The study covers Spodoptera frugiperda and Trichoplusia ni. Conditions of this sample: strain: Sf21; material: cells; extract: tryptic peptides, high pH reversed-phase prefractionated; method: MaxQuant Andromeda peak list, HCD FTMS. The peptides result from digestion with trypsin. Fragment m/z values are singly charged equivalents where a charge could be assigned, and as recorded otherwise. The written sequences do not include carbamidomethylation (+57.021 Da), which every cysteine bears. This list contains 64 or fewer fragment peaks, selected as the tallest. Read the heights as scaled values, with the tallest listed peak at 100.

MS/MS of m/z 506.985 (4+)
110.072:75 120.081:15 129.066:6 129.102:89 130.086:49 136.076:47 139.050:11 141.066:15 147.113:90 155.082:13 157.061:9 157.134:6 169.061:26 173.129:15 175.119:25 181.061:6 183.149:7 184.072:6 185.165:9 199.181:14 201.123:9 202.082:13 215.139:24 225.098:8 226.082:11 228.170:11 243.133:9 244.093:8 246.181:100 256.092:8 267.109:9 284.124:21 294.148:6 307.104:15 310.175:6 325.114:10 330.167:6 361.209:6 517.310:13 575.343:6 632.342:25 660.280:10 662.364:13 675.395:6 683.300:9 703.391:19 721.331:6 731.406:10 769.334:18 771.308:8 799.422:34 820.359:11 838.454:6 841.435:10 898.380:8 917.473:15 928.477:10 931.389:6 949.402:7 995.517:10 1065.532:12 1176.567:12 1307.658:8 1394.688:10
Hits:
  EGSNENSLEHSHETLDVK - very high, 99%
Backbone bonds with an ion: 9 of 17; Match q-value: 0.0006; Observed mass: 2023.911 Da; Residues whose order the peaks leave open: E1-N6, L8-E9, H12-E13, T14-L15
Fragment annotation: 147.113 y1; 246.181 y2; 361.209 y3; 575.343 y5; 841.435 y7; 928.477 y8; 1065.532 y9; 1307.658 y11; 1394.688 y12; 129.102 y1-H2O; 130.086 y1-NH3; 228.170 y2-H2O; 1176.567 y10-H2O; 169.061 b2-H2O; 256.092 b3-H2O; 931.389 b17-NH3²⁺; 330.167 internal-SLE; 110.072 immonium H